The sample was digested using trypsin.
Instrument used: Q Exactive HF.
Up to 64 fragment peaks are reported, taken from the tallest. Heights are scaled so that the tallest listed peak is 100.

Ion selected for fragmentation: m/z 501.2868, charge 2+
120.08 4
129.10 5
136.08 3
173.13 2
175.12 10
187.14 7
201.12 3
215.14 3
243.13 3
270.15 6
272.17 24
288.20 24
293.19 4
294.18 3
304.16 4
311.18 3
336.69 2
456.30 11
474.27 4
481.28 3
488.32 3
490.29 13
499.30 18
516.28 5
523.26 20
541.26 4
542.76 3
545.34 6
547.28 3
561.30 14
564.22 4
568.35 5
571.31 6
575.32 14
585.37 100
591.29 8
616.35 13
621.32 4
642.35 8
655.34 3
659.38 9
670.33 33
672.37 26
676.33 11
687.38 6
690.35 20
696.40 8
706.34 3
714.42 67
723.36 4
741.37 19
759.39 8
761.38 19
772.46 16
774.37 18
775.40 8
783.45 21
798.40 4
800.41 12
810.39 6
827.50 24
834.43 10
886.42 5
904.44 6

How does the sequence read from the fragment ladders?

Precursor m/z 501.2868 at 2+ works out to 1000.559 Da neutral mass.

From the C-terminus, the y series, with water plus one proton (19.018) as its origin:
y1 175.12: +156.10 = R
y2 288.20: +113.08 = L/I
y4 488.32: +200.12 = a gap that may be L/I + S, or T + V (this step gives no order)
y5 585.37: +97.05 = P
y6 714.42: +129.05 = E
y7 827.50: +113.08 = L/I
From: last y ion; to: whole peptide (MH+); difference: 174.07 = perhaps S + S

What the steps support is [174.07]LEP[200.12]LR; they leave the rest open. I and L are not distinguished.

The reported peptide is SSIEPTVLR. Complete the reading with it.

174.07: SS, 174.064 by calculation
200.12: TV, 200.116 by calculation
Whole peptide: calculated 1000.555 Da, measured 1000.559.

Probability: 0.99
Fragment matches:
* 175.12 = y1
* 270.15 = b3-18
* 288.20 = y2
* 293.19 = y5(2+)
* 488.32 = y4
* 568.35 = y5-17
* 585.37 = y5
* 696.40 = y6-18
* 714.42 = y6
* 827.50 = y7